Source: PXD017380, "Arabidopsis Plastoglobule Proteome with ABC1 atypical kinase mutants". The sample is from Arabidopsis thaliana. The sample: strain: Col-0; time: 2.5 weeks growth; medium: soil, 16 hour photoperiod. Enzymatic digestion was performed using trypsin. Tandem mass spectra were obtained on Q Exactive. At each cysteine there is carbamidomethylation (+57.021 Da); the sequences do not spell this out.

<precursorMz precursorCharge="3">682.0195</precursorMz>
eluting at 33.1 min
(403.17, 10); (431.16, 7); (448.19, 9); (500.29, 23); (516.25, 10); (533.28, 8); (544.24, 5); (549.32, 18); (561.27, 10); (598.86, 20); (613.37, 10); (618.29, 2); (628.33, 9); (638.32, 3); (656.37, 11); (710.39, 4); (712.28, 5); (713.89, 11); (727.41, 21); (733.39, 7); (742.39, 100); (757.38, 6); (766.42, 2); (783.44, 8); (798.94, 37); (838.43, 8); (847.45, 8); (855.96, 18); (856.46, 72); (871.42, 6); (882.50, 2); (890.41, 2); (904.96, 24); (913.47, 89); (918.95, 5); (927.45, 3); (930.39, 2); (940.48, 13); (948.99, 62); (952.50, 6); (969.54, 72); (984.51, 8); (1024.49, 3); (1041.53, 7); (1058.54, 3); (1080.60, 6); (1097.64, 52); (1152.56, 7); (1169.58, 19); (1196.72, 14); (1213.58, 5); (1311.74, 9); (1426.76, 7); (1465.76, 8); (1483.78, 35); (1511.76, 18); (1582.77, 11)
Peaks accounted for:
500.29: y5
613.37: y6
727.41: y7
856.46: y8
969.54: y9
1097.64: y10
549.32: y10(2+)
598.86: y11(2+)
1311.74: y12
656.37: y12(2+)
1426.76: y13
713.89: y13(2+)
1483.78: y14
742.39: y14(2+)
798.94: y15(2+)
855.96: y16(2+)
913.47: y17(2+)
948.99: y18(2+)
448.19: b4
561.27: b5
618.29: b6
710.39: y7-NH3
1465.76: y14-H2O
733.39: y14-H2O(2+)
847.45: y16-NH3(2+)
431.16: b4-NH3
544.24: b5-NH3
930.39: b9-NH3
904.96: b17-H2O(2+)
533.28: a5
Peptide: FADNLGDDVKIENIGQPAK (prob. 99%)
Mass error: +4.6 ppm
Cleavages seen: 14 of 18